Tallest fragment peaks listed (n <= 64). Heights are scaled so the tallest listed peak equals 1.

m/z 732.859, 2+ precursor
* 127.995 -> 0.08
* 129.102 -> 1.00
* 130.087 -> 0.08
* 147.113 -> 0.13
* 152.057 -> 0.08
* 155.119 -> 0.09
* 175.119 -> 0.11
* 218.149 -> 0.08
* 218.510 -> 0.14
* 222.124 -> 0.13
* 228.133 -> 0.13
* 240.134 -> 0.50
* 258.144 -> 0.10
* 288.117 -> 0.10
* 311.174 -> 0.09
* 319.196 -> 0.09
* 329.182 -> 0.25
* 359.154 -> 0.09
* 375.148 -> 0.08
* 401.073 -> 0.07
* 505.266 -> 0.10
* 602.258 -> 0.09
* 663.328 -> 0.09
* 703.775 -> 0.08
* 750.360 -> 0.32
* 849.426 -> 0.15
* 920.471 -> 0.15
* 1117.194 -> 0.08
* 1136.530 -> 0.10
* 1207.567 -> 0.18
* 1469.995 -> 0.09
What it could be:
1) EKASEAVSSAADTAK [99%]
Calculated monoisotopic mass: 1463.7104 Da
Matched intensity: 74%
Bond coverage: 10 of 14
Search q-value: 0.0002
Peak labels:
129.102 y1-H2O
130.087 y1-NH3
147.113 y1
218.149 y2
240.134 b2-H2O
258.144 b2
288.117 int(ASE)
311.174 b3-H2O
319.196 y3
329.182 b3
359.154 int(ASEA)
505.266 y5
663.328 y7
750.360 y8
849.426 y9
920.471 y10
1136.530 y12
1207.567 y13

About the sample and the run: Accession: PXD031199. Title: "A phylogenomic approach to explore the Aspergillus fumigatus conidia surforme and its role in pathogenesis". The sample: material: conidial surface peptides (trypsin shaving); medium: potato dextrose agar. Proteins were subjected to digestion with trypsin. The measurements were made on Q Exactive HF.